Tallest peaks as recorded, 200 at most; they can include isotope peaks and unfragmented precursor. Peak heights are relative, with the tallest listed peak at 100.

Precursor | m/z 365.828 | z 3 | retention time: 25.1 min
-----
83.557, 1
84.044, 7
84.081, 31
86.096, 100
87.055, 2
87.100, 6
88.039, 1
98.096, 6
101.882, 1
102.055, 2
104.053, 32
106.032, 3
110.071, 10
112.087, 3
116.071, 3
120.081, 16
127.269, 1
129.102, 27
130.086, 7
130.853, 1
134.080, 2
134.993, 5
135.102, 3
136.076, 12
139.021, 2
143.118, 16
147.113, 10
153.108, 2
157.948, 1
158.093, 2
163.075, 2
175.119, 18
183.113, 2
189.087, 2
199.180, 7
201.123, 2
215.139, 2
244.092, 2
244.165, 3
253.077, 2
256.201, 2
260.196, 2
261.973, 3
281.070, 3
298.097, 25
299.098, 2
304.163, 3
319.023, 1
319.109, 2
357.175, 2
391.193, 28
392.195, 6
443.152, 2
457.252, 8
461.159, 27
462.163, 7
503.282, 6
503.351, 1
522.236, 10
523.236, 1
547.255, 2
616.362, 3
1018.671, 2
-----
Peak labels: 86.096 (imm L/I) | 104.053 (imm M) | 391.193 (y3) | 461.159 (b3) | 298.097 (b2) | 175.119 (y1) | 136.076 (imm Y) | 522.236 (y4) | 110.071 (imm H) | 84.044 (imm E-H2O) | 462.163 (b3 iso1) | 392.195 (y3 iso1) | 87.100 (imm L/I iso1) | 112.087 (imm R-NH3) | 304.163 (y2) | 102.055 (imm E) | 158.093 (y1-NH3) | 299.098 (b2 iso1) | 443.152 (b3-H2O) | 523.236 (y4 iso1)
Sequence: C(+57.02)HYLMSER
Assignment confidence: very strong
Mods: carbamidomethylation on C1; Share of listed intensity explained: 60%; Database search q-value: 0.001; Protein match: DNA topoisomerase 1 (topA, P55991); Protein's organism: Helicobacter pylori; Measured neutral mass: 1094.462 Da

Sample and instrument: The sample: organism: Helicobacter pylori. The digesting enzyme was trypsin.